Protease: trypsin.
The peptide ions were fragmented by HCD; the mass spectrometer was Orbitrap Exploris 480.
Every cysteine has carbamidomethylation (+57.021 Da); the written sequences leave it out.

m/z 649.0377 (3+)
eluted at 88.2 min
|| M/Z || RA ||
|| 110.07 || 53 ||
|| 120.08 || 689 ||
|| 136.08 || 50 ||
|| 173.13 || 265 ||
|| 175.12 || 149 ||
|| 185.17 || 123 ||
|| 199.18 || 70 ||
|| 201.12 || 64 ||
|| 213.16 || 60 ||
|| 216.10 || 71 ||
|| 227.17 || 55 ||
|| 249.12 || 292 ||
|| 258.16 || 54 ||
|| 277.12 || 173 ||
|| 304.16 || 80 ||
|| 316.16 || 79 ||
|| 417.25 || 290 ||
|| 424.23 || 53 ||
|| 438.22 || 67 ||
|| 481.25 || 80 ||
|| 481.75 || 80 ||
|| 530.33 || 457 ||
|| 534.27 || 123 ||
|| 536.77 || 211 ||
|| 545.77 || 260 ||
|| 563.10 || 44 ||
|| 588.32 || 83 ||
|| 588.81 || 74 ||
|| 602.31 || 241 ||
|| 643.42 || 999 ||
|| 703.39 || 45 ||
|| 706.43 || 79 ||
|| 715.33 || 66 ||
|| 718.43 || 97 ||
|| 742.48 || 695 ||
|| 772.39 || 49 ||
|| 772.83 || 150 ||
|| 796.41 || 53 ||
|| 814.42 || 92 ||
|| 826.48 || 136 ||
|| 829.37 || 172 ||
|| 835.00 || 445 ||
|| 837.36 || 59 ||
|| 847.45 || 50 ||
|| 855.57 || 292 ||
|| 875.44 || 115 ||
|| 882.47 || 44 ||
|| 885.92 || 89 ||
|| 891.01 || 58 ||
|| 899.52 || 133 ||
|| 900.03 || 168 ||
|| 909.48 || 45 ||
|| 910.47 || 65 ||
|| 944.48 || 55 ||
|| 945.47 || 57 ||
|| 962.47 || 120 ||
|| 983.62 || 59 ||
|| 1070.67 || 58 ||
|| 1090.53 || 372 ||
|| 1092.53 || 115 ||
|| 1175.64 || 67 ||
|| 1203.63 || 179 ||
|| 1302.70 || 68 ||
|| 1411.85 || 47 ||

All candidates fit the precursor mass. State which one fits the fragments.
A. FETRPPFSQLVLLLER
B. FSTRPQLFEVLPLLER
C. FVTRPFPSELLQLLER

It's A: FETRPPFSQLVLLLER. Per candidate, the matched b and y ions number 25 for A, 5 for B and 5 for C.

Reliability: 99%
Peak identities: y1 = 175.12 | y2 = 304.16 | y3 = 417.25 | y4 = 530.33 | y5 = 643.42 | y6 = 742.48 | y7 = 855.57 | y8 = 983.62 | y9 = 1070.67 | y12 = 1411.85 | y12^2 = 706.43 | y14^2 = 835.00 | y15^2 = 899.52 | b2 = 277.12 | b4 = 534.27 | b5^2 = 316.16 | b7 = 875.44 | b7^2 = 438.22 | b8 = 962.47 | b8^2 = 481.75 | b9 = 1090.53 | b9^2 = 545.77 | b10 = 1203.63 | b10^2 = 602.31 | b11 = 1302.70 | y14-NH3^2 = 826.48 | y15-NH3^2 = 891.01 | b8-H2O = 944.48 | b9-H2O^2 = 536.77 | a2 = 249.12 | a7 = 847.45 | int LV-CO = 185.17 | int LL-CO = 199.18 | int LV = 213.16 | int SQ = 216.10 | int LL = 227.17 | int TR = 258.16 | imm(F) = 120.08 | y15^2 isotope = 900.03